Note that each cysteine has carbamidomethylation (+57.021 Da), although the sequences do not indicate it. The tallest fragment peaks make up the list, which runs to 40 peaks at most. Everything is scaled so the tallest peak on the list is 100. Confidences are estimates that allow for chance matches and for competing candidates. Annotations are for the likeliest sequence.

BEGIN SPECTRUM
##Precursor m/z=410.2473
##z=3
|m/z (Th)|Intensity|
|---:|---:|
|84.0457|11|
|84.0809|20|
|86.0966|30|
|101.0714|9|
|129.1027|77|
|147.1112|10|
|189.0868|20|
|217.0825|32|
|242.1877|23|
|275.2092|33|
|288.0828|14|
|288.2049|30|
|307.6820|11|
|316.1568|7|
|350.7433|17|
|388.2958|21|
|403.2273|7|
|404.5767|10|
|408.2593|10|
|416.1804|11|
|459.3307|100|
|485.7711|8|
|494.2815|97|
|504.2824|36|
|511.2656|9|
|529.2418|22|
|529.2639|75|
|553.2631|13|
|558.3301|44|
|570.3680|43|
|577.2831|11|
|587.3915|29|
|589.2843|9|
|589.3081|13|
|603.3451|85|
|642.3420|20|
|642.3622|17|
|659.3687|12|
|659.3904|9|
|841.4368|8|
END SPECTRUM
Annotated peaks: y4 at 459.3307; y9++ at 494.2815; y1-H2O at 129.1027; b5 at 529.2639; y10++ at 558.3301; y5-NH3 at 570.3680; y2 at 275.2092; immonium L/I at 86.0966; y5 at 587.3915; b2 at 242.1877; y3 at 388.2958; b6 at 642.3420; immonium K-NH3 at 84.0809; y6++ at 350.7433; int GDD at 288.0828; int KGDD at 416.1804; immonium Q-NH3 at 84.0457; y7++ at 408.2593; y1 at 147.1112; prec-NH3+++ at 404.5767; immonium Q at 101.0714; b8 at 841.4368; y9-NH3++ at 485.7711
Peptide: LKGDDLQAIKK
Conf.: almost certain, 99%
Mods: none; Formula: C54H97N15O17; Matched intensity: 68%; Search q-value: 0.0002; Order taken from the database: G3-D4

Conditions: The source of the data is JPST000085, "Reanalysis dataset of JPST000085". Organism: Homo sapiens. Experimental condition: strain: 585A1 induced pluripotent stem cell line; material: cells. The proteins had been digested by trypsin. The experiment used TripleTOF 5600 as its mass spectrometer.